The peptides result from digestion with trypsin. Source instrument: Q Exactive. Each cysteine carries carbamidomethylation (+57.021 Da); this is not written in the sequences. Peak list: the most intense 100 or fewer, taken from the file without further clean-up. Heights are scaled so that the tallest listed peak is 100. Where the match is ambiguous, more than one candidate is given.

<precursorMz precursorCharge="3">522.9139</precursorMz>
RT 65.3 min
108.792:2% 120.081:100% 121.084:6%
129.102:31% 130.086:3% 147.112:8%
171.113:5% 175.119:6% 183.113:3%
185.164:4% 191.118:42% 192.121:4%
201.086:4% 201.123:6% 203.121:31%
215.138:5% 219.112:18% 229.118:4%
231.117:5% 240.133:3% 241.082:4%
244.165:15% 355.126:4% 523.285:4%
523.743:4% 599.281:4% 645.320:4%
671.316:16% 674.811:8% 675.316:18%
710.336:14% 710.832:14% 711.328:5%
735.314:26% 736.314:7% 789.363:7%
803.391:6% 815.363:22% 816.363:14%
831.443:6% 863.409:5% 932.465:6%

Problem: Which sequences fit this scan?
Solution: FAEENLKPM(ox)CSPK (prob. 99%)

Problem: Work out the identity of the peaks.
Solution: y1 at 147.11; y2 at 244.17; y6 at 735.31; y7 at 863.41; y11^2+ at 674.81; y12^2+ at 710.34; b2 at 219.11; y1-H2O at 129.10; y1-NH3 at 130.09; y6-CH4SO at 671.32; a2 at 191.12; int(AE) at 201.09; Imm-F at 120.08; Imm-F isotope at 121.08; a2 isotope at 192.12; y12^2+ isotope at 710.83; y12^2+ 2nd isotope at 711.33; y6 isotope at 736.31

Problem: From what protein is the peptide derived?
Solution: Thioredoxin domain-containing protein (THAPSDRAFT_24932, B8CCU1, Thalassiosira pseudonana), residues 115 to 127.

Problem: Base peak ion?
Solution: What appears at m/z 120.081 is Imm-F, namely the immonium ion of phenylalanine.

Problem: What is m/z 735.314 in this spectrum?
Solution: The peak at m/z 735.314 comes from y6, that is, the last 6 residues (PMCSPK), charge 1+.